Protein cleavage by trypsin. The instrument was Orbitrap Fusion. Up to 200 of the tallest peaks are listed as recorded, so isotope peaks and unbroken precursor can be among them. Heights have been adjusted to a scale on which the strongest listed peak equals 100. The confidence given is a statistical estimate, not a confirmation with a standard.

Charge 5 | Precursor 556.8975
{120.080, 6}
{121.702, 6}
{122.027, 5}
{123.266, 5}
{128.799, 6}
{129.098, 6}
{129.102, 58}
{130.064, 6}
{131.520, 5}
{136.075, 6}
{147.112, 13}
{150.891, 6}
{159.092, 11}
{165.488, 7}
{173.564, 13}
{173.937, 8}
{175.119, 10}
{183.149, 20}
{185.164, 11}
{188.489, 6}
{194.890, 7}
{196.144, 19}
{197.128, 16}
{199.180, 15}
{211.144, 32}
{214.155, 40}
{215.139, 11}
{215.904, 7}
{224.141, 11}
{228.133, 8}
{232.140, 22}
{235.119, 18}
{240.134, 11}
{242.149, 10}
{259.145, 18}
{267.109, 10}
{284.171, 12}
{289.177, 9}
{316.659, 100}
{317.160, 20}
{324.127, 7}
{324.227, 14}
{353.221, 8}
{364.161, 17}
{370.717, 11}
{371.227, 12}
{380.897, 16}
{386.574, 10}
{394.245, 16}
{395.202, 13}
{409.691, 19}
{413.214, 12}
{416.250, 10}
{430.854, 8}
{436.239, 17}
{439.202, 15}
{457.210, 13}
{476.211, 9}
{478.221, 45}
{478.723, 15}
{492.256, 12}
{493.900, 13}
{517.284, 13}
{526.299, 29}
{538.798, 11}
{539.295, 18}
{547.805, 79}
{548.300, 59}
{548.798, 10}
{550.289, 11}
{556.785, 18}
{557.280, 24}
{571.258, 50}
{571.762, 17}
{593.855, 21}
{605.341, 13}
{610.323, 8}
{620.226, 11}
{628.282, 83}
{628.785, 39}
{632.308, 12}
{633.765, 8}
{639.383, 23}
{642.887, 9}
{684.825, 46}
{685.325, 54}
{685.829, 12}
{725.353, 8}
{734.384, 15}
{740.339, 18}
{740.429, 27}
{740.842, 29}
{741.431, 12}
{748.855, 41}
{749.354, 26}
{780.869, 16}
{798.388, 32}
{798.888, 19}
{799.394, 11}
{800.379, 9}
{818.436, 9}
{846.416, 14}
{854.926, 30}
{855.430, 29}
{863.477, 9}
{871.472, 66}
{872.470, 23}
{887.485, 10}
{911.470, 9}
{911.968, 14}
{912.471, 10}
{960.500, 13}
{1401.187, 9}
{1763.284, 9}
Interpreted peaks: 175.119 y1 +R, 232.140 y2 +G, 517.284 y4 +RE, 259.145 y4(2+), 632.308 y5 +D, 316.659 y5(2+), 409.691 y7(2+) +AD, 478.221 y8(2+) +H, 571.258 y9(2+) +W, 628.282 y10(2+) +N, 684.825 y11(2+) +L, 748.855 y12(2+) +Q, 798.388 y13(2+) +V, 854.926 y14(2+) +L, 911.470 y15(2+) +L, 371.227 b3 +KLE, 605.341 b5 +PH, 734.384 b6 +E, 642.887 b11(2+), 740.339 y12-NH3(2+), 846.416 y14-NH3(2+), 353.221 b3-H2O, 324.227 int(PLL), 364.161 int(EPH), 395.202 int(HEK), 492.256 int(PHEK), 159.092 immonium W, 317.160 y5(2+) isotope, 478.723 y8(2+) isotope, 571.762 y9(2+) isotope, 628.785 y10(2+) isotope, 685.325 y11(2+) isotope, 685.829 y11(2+) 2nd isotope, 740.842 y12-NH3(2+) isotope, 749.354 y12(2+) isotope, 798.888 y13(2+) isotope, 799.394 y13(2+) 2nd isotope, 855.430 y14(2+) isotope, 911.968 y15(2+) isotope, 912.471 y15(2+) 2nd isotope
First choice: KLEPHEKPLLVQLNWHADDREGR (confidence 99%)
Elemental formula: C123H194N38O36 | Precursor error: -0.2 ppm | Intensity explained: 46% | Cleavages seen: 16 of 22 | Order taken from the database: K1-E3, P4-H5, K7-P8, A17-D18, R20-E21
Probable co-eluting peptide: QIMTIIEHK (2+), giving 147.112 y1, 242.149 b2, 284.171 y2, 413.214 y3, 526.299 y4, 639.383 y5, 740.429 y6, 871.472 y7